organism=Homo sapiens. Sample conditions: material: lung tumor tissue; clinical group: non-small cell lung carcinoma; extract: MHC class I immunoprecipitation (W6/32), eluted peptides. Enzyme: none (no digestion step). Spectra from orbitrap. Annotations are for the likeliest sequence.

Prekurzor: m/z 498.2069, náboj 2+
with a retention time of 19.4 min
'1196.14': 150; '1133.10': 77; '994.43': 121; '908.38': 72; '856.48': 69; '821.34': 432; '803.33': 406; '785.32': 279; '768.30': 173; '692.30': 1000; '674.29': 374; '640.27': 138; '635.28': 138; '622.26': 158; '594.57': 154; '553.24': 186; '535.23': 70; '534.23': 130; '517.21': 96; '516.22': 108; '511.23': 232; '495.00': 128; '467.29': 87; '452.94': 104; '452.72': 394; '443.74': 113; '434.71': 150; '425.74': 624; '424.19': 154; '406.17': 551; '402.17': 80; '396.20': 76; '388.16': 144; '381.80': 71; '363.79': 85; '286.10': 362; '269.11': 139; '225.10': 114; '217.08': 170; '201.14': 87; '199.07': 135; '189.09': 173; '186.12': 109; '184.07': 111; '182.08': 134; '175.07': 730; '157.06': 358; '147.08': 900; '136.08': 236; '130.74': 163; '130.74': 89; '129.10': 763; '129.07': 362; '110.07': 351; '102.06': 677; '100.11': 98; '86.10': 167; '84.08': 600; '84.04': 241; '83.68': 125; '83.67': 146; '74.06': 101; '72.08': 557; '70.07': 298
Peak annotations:
y1: 182.08
y2: 269.11
y3: 406.17
y4: 534.23
y5: 635.28
y6: 692.30
y7: 821.34
y8: 908.38
b2: 175.07
y3-18: 388.16
y4-18: 516.22
y4-17: 517.21
y6-18: 674.29
y7-18: 803.33
y7-18(2+): 402.17
b2-18: 157.06
b3-18: 286.10
a2: 147.08
internal SE-28: 189.09
internal SE-18: 199.07
internal SE: 217.08
internal HS: 225.10
internal GTQH: 424.19
immonium T: 74.06
immonium E-18: 84.04
immonium E: 102.06
immonium H: 110.07
immonium Y: 136.08
Possible peptides: {"SSEGTQHSY": "99%"}
Molecular formula: C40H58N12O18
Calculated mass: 994.3992 Da
Intensity explained: 54%
Backbone bonds with an ion: 8 of 8
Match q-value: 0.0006
Measured neutral mass: 994.399 Da